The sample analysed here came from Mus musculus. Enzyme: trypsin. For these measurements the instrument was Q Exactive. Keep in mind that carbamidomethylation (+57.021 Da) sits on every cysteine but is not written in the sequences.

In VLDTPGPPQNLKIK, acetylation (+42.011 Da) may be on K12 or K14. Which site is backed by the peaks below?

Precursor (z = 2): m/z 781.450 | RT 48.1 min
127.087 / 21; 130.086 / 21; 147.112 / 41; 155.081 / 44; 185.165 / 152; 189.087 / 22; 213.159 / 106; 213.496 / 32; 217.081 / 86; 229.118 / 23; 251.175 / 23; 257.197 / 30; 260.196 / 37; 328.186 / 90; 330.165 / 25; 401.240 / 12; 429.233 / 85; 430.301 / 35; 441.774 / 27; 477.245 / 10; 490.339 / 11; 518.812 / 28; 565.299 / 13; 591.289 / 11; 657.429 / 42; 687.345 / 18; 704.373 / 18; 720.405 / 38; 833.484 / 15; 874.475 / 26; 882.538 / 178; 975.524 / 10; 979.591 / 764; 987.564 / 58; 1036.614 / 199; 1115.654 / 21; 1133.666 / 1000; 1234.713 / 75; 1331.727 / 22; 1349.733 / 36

Evidence: y1 at 147.112 and y2 at 260.196. Fits K12. Does not fit K14. The site of modification is K12; the peptide is VLDTPGPPQNLK(ac)IK.

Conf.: confident, 99%
Fragment annotation: PG-CO internal (127.087), y1-NH3 (130.086), y1 (147.112), PG internal (155.081), a2 (185.165), DT-CO internal (189.087), b2 (213.159), DT internal (217.081), LD internal (229.118), y2 (260.196), b3 (328.186), LDT internal (330.165), a4 (401.240), b4 (429.233), y3 (430.301), y7++ (441.774), PGPPQ internal (477.245), y9++ (518.812), b6-H2O (565.299), PGPPQN internal (591.289), y5 (657.429), PPQNLK(ac) internal (720.405), y7 (882.538), y8 (979.591), y9 (1036.614), y10 (1133.666), y11 (1234.713), y12-H2O (1331.727), y12 (1349.733)